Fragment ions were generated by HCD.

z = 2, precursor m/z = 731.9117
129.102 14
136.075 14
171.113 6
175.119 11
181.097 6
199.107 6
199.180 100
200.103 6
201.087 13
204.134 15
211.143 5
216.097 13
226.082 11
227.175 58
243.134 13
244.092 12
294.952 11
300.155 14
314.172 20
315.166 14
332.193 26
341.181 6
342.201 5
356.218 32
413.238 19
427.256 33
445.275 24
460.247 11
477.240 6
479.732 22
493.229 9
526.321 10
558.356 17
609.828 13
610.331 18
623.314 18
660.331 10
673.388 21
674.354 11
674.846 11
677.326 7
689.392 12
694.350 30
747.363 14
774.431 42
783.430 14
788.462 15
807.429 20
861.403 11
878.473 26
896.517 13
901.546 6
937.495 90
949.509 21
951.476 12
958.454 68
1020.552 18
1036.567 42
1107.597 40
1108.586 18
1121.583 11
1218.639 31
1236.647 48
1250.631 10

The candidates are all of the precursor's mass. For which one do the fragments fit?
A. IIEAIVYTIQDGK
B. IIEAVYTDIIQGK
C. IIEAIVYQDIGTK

The answer is B, IIEAVYTDIIQGK. Matches (b and y ions) = 7 for A, 15 for B and 6 for C.

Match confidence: 99%
Fragment annotation: y2 204.134, y3 332.193, y4 445.275, y5 558.356, y6 673.388, y7 774.431, y8 937.495, y9 1036.567, y10 1107.597, y11 1236.647, b2 227.175, b3 356.218, b4 427.256, b5 526.321, b6 689.392, y1-H2O 129.102, y3-NH3 315.166, y8-H2O²⁺ 460.247, y11-H2O 1218.639, y11-H2O²⁺ 609.828, a2 199.180, internal-AV 171.113, internal-EA 201.087, internal-IE 243.134, internal-EAV 300.155, internal-IEA 314.172, internal-DII 342.201, internal-IEAV 413.238, internal-YTDI 493.229, immonium Y 136.075, y11-H2O²⁺+i 610.331